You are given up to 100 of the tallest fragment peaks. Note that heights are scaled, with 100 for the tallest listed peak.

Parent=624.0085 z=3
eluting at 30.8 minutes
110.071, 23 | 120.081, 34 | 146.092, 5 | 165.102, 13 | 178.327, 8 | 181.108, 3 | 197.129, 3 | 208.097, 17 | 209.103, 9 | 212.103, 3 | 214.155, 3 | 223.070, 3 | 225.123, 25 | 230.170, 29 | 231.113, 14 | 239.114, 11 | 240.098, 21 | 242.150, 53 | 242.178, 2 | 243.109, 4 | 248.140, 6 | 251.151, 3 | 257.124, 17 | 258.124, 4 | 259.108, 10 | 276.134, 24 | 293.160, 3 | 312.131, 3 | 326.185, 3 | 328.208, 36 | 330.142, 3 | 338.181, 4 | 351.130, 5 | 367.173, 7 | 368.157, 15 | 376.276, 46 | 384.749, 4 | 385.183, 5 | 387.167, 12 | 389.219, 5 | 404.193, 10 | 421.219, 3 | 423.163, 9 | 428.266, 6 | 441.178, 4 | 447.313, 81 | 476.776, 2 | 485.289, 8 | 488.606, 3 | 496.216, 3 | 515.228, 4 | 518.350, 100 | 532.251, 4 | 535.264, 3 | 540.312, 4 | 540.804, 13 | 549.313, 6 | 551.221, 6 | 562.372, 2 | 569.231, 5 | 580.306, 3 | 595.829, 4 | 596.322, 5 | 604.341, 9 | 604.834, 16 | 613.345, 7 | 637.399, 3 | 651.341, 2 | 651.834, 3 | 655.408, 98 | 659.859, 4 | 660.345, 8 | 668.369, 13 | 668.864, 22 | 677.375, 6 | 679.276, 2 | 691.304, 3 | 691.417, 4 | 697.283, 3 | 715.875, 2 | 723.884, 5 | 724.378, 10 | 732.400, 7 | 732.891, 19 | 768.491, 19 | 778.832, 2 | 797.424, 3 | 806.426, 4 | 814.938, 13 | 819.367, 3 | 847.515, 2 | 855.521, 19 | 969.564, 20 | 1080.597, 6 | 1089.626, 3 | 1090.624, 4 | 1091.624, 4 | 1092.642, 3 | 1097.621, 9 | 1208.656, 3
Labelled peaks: y1 = 376.276, y2 = 447.313, y3 = 518.350, y4 = 655.408, y4^2 = 328.208, y5 = 768.491, y5^2 = 384.749, y6 = 855.521, y6^2 = 428.266, y7 = 969.564, y7^2 = 485.289, y8 = 1097.621, y8^2 = 549.313, y9^2 = 613.345, y10^2 = 677.375, y12^2 = 814.938, b2 = 242.150, b3 = 389.219, y4-18 = 637.399, y7-17^2 = 476.776, y8-17 = 1080.597, y8-18^2 = 540.312, y8-17^2 = 540.804, y9-17 = 1208.656, y9-18^2 = 604.341, y9-17^2 = 604.834, y10-18^2 = 668.369, y10-17^2 = 668.864, y11-18^2 = 732.400, y11-17^2 = 732.891, y12-17^2 = 806.426, b2-17 = 225.123, a2 = 214.155, int. HA-28 = 181.108, int. HA = 209.103, int. QN = 243.109, int. QF-28 = 248.140, int. IH = 251.151, int. QQ = 257.124, int. QF = 276.134, int. QNS-18 = 312.131, int. QNS = 330.142, int. SIH = 338.181, int. QQQ = 385.183, int. QFQ = 404.193, int. QFQQ = 532.251, immonium H = 110.071, immonium F = 120.081, tag ion = 230.170
Assignment: LQFQQQQNSIHAAK(tmt) [very high, 99%]
Molecular formula: C79[13C]4H133N24[15N]O24; Theoretical neutral mass: 1869.0060 Da; Explained intensity: 75%; Backbone bonds with an ion: 12 of 13; Source protein: Zinc finger CCCH domain-containing protein 14 (ZC3H14, Q6PJT7); Residues: 232-245; Order taken from the database: L1-Q2

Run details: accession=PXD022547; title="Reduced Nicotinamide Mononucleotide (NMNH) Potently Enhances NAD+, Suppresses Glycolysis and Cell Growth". The sample is from Homo sapiens. Conditions of this sample: material: cultured cells. Proteins were proteolysed with trypsin. Spectra were recorded on Orbitrap Fusion Lumos using HCD fragmentation.